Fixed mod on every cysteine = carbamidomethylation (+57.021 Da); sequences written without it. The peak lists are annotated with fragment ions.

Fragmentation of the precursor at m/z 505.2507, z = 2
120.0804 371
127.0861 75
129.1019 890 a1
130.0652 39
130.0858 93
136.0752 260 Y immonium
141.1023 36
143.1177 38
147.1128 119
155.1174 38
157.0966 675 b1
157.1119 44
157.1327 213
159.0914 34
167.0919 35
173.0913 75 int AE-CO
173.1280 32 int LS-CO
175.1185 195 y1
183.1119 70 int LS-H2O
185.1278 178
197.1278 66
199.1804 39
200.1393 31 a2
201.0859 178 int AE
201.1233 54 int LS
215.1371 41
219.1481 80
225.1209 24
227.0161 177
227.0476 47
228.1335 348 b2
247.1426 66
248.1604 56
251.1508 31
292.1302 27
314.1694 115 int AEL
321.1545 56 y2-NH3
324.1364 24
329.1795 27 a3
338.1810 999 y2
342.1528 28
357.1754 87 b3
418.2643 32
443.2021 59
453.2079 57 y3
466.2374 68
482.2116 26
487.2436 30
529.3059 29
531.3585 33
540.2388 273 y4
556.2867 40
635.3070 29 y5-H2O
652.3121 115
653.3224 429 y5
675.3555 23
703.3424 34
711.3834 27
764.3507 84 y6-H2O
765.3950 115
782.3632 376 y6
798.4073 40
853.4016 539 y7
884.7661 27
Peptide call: [Carbamyl]-LAELSDYR
Match probability: 0.90
PTMs: carbamylation on the N-terminus
Chemical formula: C43H68N12O16
Calculated mass: 1008.4876 Da
Matched intensity: 68%
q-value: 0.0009
Organism: Homo sapiens

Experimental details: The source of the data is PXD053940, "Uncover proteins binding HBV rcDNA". The sample is from Homo sapiens. Biotinylated HBV rcDNA on streptavidin magnetic beads incubated 5 min with HepG2-NTCP-K7 extract; washed, proteins eluted in 8 M urea, digested; LC-MS/MS on Orbitrap Exploris 480. Proteolysis: trypsin. The spectra come from Orbitrap Exploris 480, and fragmentation was by HCD.